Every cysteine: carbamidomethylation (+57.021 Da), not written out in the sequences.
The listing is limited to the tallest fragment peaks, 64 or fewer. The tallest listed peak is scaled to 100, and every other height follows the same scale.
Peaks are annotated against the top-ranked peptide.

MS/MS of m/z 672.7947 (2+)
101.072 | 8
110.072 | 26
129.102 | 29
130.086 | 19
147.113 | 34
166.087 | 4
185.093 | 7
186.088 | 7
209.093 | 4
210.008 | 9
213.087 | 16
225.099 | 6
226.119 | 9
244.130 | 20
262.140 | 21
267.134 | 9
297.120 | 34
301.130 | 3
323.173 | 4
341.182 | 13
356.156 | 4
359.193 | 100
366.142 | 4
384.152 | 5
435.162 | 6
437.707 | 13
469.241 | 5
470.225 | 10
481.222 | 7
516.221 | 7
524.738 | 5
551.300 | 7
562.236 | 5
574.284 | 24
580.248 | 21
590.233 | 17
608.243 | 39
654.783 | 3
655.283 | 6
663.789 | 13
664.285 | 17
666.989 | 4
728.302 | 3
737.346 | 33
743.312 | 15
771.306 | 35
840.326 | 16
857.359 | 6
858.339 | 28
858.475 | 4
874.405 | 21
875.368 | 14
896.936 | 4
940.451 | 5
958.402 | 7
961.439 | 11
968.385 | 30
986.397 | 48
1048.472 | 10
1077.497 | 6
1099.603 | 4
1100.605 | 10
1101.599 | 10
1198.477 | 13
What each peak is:
147.113 → y1 +K
262.140 → y2 +D
359.193 → y3 +P
574.284 → y5 +SQ
737.346 → y6 +Y
874.405 → y7 +H
437.707 → y7^2
961.439 → y8 +S
481.222 → y8^2
1048.472 → y9 +S
524.738 → y9^2
297.120 → b3 +[-17.0265]-QGQ
384.152 → b4 +S
608.243 → b6 +SH
771.306 → b7 +Y
858.339 → b8 +S
986.397 → b9 +Q
1198.477 → b11 +PD
129.102 → y1-H2O
130.086 → y1-NH3
244.130 → y2-H2O
341.182 → y3-H2O
469.241 → y4-H2O
470.225 → y4-NH3
516.221 → y9-NH3^2
366.142 → b4-H2O
590.233 → b6-H2O
840.326 → b8-H2O
968.385 → b9-H2O
356.156 → a4
580.248 → a6
743.312 → a7
958.402 → a9
663.789 → precursor-H2O^2
664.285 → precursor-NH3^2
185.093 → int(PD-CO)
186.088 → int(GQ)
213.087 → int(PD)
225.099 → int(SH)
226.119 → int(QP)
301.130 → int(HY)
101.072 → imm(Q)
110.072 → imm(H)
Proposed sequence: [-17.0265]-QGQSSHYSQPDK (very strong, 99%)
Mods: cyclisation to pyroglutamate on the N-terminus; Chemical formula: C56H81N17O22; Precursor mass error: +0.5 ppm; Share of listed intensity explained: 86%; Protein's organism: Homo sapiens; Neutral mass: 1343.575 Da

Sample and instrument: The sample was sourced from Homo sapiens. Conditions of this sample: material: stimulated saliva; extract: LysC and trypsin digest; method: nano-LC C18 reversed phase, Q Exactive HF, top12 DDA HCD. Proteolysis: trypsin. Fragment ions were generated by HCD.